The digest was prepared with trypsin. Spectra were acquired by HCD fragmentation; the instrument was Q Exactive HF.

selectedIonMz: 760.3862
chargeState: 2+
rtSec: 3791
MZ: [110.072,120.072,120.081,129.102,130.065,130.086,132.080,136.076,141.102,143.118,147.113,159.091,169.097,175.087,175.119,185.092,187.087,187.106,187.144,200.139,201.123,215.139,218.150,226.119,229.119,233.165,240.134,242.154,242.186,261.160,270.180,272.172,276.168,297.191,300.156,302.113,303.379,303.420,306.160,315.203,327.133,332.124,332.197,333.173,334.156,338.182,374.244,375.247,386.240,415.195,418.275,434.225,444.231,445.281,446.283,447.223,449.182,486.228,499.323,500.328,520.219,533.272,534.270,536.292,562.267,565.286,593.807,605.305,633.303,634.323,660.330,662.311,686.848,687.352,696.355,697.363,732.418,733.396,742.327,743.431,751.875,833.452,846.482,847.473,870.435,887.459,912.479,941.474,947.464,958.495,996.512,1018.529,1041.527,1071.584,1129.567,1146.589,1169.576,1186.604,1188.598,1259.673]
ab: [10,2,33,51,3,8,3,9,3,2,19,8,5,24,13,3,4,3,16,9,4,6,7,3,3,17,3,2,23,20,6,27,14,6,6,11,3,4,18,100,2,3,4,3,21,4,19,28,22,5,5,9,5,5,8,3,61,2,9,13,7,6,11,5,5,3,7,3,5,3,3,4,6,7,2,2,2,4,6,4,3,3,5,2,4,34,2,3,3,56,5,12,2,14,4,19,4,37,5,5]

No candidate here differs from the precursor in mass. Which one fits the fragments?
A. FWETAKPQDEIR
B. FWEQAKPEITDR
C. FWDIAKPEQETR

C. b and y ions matched: 6 for A, 8 for B and 16 for C.

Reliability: 99%
Annotated peaks: 120.081 F immonium, 159.091 W immonium, 175.119 y(1), 276.168 y(2), 297.191 internal AKP, 300.156 internal DIA, 306.160 a(2), 334.156 b(2), 415.195 internal WDI, 444.231 y(7)^2, 449.182 b(3), 533.272 y(4), 534.270 a(4), 536.292 y(9)^2, 562.267 b(4), 593.807 y(10)^2, 605.305 a(5), 633.303 b(5), 662.311 y(5), 686.848 y(11)^2, 687.352 y(11)^2 M+1, 751.875 p-NH3^2, 870.435 y(7)-NH3, 887.459 y(7), 941.474 y(8)-NH3, 958.495 y(8), 1071.584 y(9), 1169.576 y(10)-NH3, 1186.604 y(10)